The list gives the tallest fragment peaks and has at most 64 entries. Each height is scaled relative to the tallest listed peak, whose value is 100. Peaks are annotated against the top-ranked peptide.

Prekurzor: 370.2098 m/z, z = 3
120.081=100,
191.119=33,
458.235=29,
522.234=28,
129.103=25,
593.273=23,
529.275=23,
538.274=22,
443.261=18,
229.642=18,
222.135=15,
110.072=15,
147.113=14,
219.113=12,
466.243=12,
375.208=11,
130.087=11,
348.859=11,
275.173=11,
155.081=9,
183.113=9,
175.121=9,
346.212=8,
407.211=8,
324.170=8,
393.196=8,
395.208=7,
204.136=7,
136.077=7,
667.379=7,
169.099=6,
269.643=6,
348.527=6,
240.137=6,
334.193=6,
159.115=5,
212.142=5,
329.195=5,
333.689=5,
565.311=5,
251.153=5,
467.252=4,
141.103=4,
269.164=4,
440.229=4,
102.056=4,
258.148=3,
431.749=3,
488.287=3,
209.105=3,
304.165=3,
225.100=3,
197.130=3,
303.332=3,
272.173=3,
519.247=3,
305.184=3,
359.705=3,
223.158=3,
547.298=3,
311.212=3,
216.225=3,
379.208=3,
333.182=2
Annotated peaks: y1 = 147.113, y2 = 204.136, y3 = 275.173, y4 = 346.212, y5 = 443.261, y5^2+ = 222.135, b3 = 324.170, b4 = 395.208, b5 = 466.243, b6 = 565.311, y1-18 = 129.103, y1-17 = 130.087, y3-17 = 258.148, b2-18 = 169.099, b6-18 = 547.298, a2 = 159.115, internal PAA = 240.137, internal VHAA = 379.208, H immonium = 110.072
Proposed peptide: SVHAAVTPAAGK
Posterior probability: 0.99
Monoisotopic mass: 1107.6037 Da
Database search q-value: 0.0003
Precursor neutral mass: 1107.608 Da
Order not shown by the fragments: S1-H3

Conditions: Enzyme: trypsin. The method of fragmentation was HCD.